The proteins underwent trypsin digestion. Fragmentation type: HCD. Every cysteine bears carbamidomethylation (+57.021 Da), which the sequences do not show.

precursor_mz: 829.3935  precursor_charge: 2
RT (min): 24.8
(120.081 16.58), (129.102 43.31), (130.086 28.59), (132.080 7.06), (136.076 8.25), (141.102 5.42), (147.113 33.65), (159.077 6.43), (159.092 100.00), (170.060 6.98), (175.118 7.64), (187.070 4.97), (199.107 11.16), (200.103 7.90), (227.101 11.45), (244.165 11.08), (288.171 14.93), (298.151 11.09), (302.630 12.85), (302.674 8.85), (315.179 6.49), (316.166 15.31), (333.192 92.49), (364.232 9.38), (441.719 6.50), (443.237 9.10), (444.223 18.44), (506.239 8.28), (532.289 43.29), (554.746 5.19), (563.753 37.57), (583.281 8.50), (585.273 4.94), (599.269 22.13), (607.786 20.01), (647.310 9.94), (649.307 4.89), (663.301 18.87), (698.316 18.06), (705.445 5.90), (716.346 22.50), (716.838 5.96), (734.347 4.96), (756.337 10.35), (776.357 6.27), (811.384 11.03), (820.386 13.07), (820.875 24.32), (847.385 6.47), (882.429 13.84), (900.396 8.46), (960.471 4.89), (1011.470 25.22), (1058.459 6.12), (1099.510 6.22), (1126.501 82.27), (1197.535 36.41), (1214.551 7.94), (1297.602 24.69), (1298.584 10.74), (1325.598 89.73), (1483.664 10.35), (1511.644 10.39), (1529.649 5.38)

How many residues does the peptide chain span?
It has 14 residues.

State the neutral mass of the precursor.
The calculation (m/z − 1.00728) × 2 returns 1656.772 Da.

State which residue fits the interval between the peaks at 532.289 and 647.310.
Subtraction gives 115.021, which matches the residue mass of aspartate (D) (115.027).

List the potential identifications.
  PQ[Deamidated]AERDLAEDAQWK (98%)

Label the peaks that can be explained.
147.113 (y1) | 333.192 (y2) | 532.289 (y4) | 647.310 (y5) | 776.357 (y6) | 847.385 (y7) | 960.471 (y8) | 716.346 (y12^2) | 227.101 (b2) | 583.281 (b5) | 698.316 (b6) | 811.384 (b7) | 882.429 (b8) | 441.719 (b8^2) | 1011.470 (b9) | 506.239 (b9^2) | 1126.501 (b10) | 563.753 (b10^2) | 1197.535 (b11) | 599.269 (b11^2) | 1325.598 (b12) | 663.301 (b12^2) | 756.337 (b13^2) | 129.102 (y1-H2O) | 130.086 (y1-NH3) | 315.179 (y2-H2O) | 316.166 (y2-NH3) | 443.237 (y3-H2O) | 444.223 (y3-NH3) | 607.786 (y10-NH3^2) | 554.746 (b10-H2O^2) | 199.107 (a2) | 1297.602 (a12) | 820.386 (precursor-H2O^2) | 820.875 (precursor-NH3^2) | 159.077 (int(DA-CO)) | 187.070 (int(DA)) | 200.103 (int(AQ)) | 159.092 (imm W)

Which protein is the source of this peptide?
Filamin (EmuJ_000859700, A0A068YFL8), residues 2 to 15.